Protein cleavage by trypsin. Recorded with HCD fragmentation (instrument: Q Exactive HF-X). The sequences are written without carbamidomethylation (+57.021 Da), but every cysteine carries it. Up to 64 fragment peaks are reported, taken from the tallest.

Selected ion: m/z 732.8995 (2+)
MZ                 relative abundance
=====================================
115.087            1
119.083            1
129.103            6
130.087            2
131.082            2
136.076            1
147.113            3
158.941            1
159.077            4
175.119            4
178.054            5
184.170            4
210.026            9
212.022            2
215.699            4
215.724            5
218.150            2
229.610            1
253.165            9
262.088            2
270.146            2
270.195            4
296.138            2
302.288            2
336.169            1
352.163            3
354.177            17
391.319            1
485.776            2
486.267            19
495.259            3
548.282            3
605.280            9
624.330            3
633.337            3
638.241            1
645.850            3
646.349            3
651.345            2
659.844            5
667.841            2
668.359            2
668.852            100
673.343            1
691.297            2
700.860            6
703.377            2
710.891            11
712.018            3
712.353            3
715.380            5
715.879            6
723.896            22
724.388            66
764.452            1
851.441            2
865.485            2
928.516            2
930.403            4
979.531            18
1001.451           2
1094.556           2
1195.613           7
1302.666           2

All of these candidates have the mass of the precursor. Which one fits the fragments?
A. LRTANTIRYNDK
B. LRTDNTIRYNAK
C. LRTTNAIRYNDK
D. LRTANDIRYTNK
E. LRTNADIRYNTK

B, namely LRTDNTIRYNAK. Per candidate, the matched b and y ions number 5 for A, 14 for B, 5 for C, 5 for D and 5 for E.

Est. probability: 0.99
Fragment annotation:
y1 147.113
y2 218.150
y4 495.259
y5 651.345
y6 764.452
y7 865.485
y8 979.531
y9 1094.556
y10 1195.613
b2 270.195
b4 486.267
b8^2 485.776
b10^2 624.330
b11^2 659.844
y1-H2O 129.103
y1-NH3 130.087
y11-NH3^2 667.841
b2-NH3 253.165
precursor-H2O^2 723.896
precursor-NH3^2 724.388
immonium Y 136.076